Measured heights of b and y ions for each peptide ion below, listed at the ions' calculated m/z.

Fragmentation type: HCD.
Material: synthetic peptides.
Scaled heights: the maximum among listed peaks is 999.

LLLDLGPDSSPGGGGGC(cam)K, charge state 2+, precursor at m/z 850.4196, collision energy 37
147.11 19 y1
227.18 460 b2
307.14 42 y2
340.26 40 b3
364.16 51 y3
421.19 60 y4
455.29 142 b4
478.21 112 y5
535.23 145 y6
538.23 43 y12²⁺
566.74 4 y13²⁺
592.25 116 y7
689.30 999 y8
776.34 141 y9
863.37 194 y10
978.39 61 y11
1075.45 237 y12
1132.47 285 y13
1245.55 50 y14
1360.58 33 y15
1473.66 21 y16

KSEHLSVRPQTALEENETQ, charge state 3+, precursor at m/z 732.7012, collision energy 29
147.08 999 y1
248.12 486 y2
482.24 100 b4
595.32 84 b5
667.86 141 b12²⁺
724.40 312 b13²⁺
788.93 328 b14²⁺
853.45 374 b15²⁺
910.47 517 b16²⁺
974.99 578 b17²⁺
1025.51 295 b18²⁺
1034.46 121 y9

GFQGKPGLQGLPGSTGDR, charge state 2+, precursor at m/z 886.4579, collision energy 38
175.12 340 y1
205.10 168 b2
290.15 19 y2
333.16 96 b3
347.17 26 y3
390.18 68 b4
448.22 36 y4
535.25 31 y5
592.27 44 y6
689.32 440 y7
802.41 69 y8
859.43 201 y9
987.49 99 y10
1100.57 46 y11
1157.59 106 y12
1254.64 999 y13
1439.76 55 y15

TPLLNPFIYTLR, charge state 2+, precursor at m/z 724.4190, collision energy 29
175.12 209 y1
199.11 207 b2
312.19 428 b3
425.28 295 b4
455.26 62 y7²⁺
512.28 42 y8²⁺
539.32 313 b5
552.31 106 y4
673.90 198 y11²⁺
909.52 999 y7
1023.56 563 y8
1136.65 259 y9
1249.73 128 y10

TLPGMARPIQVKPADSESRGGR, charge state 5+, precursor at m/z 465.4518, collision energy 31
175.12 24 y1
215.14 147 b2
266.65 161 y5²⁺
344.50 119 y10³⁺
374.69 263 y7²⁺
387.20 26 y11³⁺
432.20 42 y8²⁺
467.72 67 y9²⁺
516.25 999 y10²⁺
532.95 30 y15³⁺
533.30 43 b10²⁺
571.29 17 b6
580.29 101 y11²⁺
584.99 15 y16³⁺
608.67 66 y17³⁺
629.83 83 y12²⁺
652.35 165 y18³⁺
671.35 574 y19³⁺
798.93 16 y15²⁺

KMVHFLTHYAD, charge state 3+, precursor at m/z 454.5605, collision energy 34
134.04 919 y1
205.08 877 y2
248.64 207 b4²⁺
260.14 48 b2
322.17 54 b5²⁺
359.21 156 b3
378.71 48 b6²⁺
429.24 83 b7²⁺
496.27 659 b4
497.77 999 b8²⁺
502.24 370 y8²⁺
505.20 283 y4
551.77 95 y9²⁺
579.30 54 b9²⁺
606.25 304 y5
617.29 153 y10²⁺
643.34 110 b5
719.34 244 y6
756.42 122 b6
857.47 291 b7
866.40 280 y7
994.53 41 b8
1003.46 49 y8

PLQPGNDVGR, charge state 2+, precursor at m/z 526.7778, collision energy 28
175.12 9 y1
211.14 225 b2
232.14 43 y2
309.15 9 y6²⁺
331.21 73 y3
339.20 607 b3
357.68 28 y7²⁺
421.71 88 y8²⁺
436.26 7 b4
446.24 24 y4
478.25 9 y9²⁺
493.28 4 b5
560.28 7 y5
607.32 3 b6
617.30 39 y6
714.35 999 y7
722.35 15 b7
821.42 3 b8
842.41 146 y8
955.50 33 y9